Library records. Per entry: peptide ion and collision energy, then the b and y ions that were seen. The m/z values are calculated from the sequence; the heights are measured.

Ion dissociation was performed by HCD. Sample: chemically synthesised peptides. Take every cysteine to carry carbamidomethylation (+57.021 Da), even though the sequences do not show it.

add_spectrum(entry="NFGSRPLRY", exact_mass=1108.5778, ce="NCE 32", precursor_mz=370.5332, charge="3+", msms=[(182.081,24,"y1"),(274.663,13,"y4^2+"),(319.140,12,"b3"),(338.182,11,"y2"),(352.714,6,"y5^2+"),(396.230,67,"y6^2+"),(424.741,100,"y7^2+"),(451.266,18,"y3"),(498.275,22,"y8^2+"),(548.319,59,"y4")])

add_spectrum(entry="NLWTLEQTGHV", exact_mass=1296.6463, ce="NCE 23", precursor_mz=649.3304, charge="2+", msms=[(228.134,47,"b2"),(255.145,3,"y2"),(312.167,5,"y3"),(413.214,10,"y4"),(414.214,42,"b3"),(515.261,14,"b4"),(535.767,35,"y9^2+"),(541.273,9,"y5"),(590.791,3,"b10^2+"),(592.309,4,"y10^2+"),(628.345,3,"b5"),(670.315,32,"y6"),(757.388,3,"b6"),(783.400,33,"y7"),(884.447,100,"y8"),(885.446,29,"b7"),(986.494,1,"b8"),(1070.526,100,"y9")])

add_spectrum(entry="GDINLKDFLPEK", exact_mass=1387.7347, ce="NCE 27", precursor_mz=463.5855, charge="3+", msms=[(147.113,14,"y1"),(173.056,19,"b2"),(187.108,9,"y3^2+"),(243.650,2,"y4^2+"),(276.155,9,"y2"),(286.140,4,"b3"),(373.208,100,"y3"),(400.183,3,"b4"),(438.745,14,"y7^2+"),(486.292,15,"y4"),(495.287,15,"y8^2+"),(513.267,4,"b5"),(552.308,74,"y9^2+"),(608.850,92,"y10^2+"),(633.361,9,"y5"),(666.364,10,"y11^2+"),(748.388,24,"y6"),(756.389,7,"b7"),(876.483,17,"y7"),(903.457,22,"b8"),(989.567,6,"y8")])